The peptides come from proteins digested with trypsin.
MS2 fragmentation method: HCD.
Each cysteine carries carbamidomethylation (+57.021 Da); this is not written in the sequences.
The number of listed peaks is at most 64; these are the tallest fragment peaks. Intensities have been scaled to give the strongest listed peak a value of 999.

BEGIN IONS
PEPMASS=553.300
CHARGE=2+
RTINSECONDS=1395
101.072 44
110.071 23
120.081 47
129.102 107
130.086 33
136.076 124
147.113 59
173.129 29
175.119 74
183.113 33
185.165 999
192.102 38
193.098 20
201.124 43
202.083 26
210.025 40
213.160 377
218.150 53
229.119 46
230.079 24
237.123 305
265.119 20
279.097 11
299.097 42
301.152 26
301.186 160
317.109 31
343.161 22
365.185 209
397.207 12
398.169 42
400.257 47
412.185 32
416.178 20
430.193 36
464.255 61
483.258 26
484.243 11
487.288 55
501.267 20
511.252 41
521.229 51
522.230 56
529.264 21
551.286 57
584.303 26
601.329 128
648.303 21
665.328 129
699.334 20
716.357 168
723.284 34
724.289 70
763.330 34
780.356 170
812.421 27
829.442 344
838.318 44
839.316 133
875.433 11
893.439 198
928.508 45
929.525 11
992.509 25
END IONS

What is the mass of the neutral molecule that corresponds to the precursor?
1104.585 Da = 2 × (m/z − 1.00728).

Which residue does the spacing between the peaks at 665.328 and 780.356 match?
With a residue mass of 115.027, aspartate (D) matches the gap of 115.028.

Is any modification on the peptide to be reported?
Yes, record oxidation on M8.

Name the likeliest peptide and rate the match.
IVLDNSVM(+15.99)AK (0.99)

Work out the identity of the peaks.
y1-H2O 129.102, y1-NH3 130.086, y1 147.113, a2 185.165, y2-NH3 201.124, internal-NS 202.083, b2 213.160, y2 218.150, internal-LD 229.119, internal-DN 230.079, internal-DNS-H2O 299.097, internal-NSV 301.152, y3-CH4SO 301.186, internal-DNS 317.109, internal-LDN 343.161, y3 365.185, y4-CH4SO 400.257, internal-DNSV 416.178, internal-LDNS 430.193, y4 464.255, y5-CH4SO 487.288, y5 551.286, y6-CH4SO 601.329, y6-NH3 648.303, y6 665.328, y7-CH4SO 716.357, y7-NH3 763.330, y7 780.356, y8-CH4SO 829.442, y8-H2O 875.433, y8 893.439, y9-CH4SO 928.508, y9 992.509

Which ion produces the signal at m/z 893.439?
That peak, m/z 893.439, is y8: the last 8 residues (LDNSVMAK), charge 1+.

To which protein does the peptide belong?
Dynein axonemal heavy chain 8 (DNAH8, Q96JB1), residues 1639 to 1648.

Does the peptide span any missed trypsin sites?
Count: 0.